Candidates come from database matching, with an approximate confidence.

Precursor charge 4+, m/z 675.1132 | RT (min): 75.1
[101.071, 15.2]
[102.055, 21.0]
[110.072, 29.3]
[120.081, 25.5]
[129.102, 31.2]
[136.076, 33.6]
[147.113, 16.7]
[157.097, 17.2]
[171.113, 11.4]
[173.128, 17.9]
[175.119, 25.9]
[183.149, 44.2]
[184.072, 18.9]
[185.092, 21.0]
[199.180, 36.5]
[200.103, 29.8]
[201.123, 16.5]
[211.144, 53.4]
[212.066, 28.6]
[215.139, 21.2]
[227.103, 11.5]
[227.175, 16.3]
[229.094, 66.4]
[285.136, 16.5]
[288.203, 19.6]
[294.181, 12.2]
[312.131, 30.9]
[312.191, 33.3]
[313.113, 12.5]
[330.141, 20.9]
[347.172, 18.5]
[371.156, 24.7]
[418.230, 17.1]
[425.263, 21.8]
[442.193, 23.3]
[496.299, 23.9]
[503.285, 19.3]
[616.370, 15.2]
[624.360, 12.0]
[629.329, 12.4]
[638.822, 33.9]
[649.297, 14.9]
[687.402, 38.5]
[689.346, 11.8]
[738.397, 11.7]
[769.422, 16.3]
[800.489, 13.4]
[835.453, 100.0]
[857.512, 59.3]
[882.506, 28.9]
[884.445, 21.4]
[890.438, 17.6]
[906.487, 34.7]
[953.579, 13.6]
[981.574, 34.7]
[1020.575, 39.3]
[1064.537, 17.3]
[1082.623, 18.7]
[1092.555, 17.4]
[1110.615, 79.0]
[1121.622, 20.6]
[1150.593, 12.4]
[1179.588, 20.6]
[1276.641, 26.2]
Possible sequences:
1) LLQERELVEPLTPSGEAPNQAHLR (confidence 99%)
Mods: none | Theoretical neutral mass: 2696.4246 Da | Precursor mass error: -0.3 ppm | Matched intensity: 47% | Cleavages seen: 17 of 23 | Protein match: Epidermal growth factor receptor (Egfr, Q01279) | Residues: 684-707 | Protein's organism: Mus musculus | Measured neutral mass: 2696.424 Da
Matched peaks:
mz,ion
101.071,Q immonium
102.055,E immonium
110.072,H immonium
175.119,y1
199.180,a2
227.175,b2
288.203,y2
294.181,internal PLT-H2O
312.191,internal PLT
371.156,internal PSGE
418.230,y7(2+)
425.263,y3
442.193,internal PSGEA
496.299,y4
624.360,y5
638.822,y12(2+)
689.346,y13(2+)
738.397,y6
769.422,b6
835.453,y7
882.506,b7
906.487,y8
953.579,a8
981.574,b8
1082.623,a9
1092.555,y10
1110.615,b9
1179.588,y11
1276.641,y12

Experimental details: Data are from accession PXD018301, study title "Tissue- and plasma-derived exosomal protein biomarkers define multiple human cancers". Species listed for the study: Homo sapiens and Mus musculus. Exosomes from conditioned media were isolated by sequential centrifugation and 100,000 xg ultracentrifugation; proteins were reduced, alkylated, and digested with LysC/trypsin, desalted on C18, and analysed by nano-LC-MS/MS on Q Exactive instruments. Sample conditions: strain: Pan02 (pancreatic cancer cell line); material: exosomes from cell culture supernatant; extract: sequential ultracentrifugation, tryptic digest. Protease used: trypsin. The fragments were produced by HCD.